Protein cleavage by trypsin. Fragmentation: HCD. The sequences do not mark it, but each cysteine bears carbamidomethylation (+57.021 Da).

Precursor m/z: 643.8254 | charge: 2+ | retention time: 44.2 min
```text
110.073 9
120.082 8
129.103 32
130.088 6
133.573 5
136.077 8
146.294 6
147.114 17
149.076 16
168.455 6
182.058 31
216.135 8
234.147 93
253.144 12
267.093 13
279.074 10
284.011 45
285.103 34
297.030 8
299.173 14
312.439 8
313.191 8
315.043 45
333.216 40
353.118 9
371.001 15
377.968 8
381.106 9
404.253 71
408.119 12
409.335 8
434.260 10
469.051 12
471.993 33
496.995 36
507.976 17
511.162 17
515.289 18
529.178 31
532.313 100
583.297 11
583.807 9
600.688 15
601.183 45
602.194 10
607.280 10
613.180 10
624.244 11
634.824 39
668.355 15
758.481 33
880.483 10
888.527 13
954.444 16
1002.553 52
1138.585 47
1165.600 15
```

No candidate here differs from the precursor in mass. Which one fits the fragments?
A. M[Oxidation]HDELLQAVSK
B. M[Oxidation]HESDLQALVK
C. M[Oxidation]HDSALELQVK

Answer: A (M[Oxidation]HDELLQAVSK).

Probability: 99%
Fragment matches: 110.073 (imm(H)), 129.103 (y1-H2O), 130.088 (y1-NH3), 147.114 (y1), 216.135 (y2-H2O), 234.147 (y2), 267.093 (b2-H2O), 285.103 (b2), 299.173 (QAV internal), 313.191 (LQA internal), 333.216 (y3), 404.253 (y4), 511.162 (b4-H2O), 515.289 (y5-NH3), 529.178 (b4), 532.313 (y5), 624.244 (b5-H2O), 634.824 (p-H2O(2+)), 758.481 (y7), 954.444 (b8), 1002.553 (y9)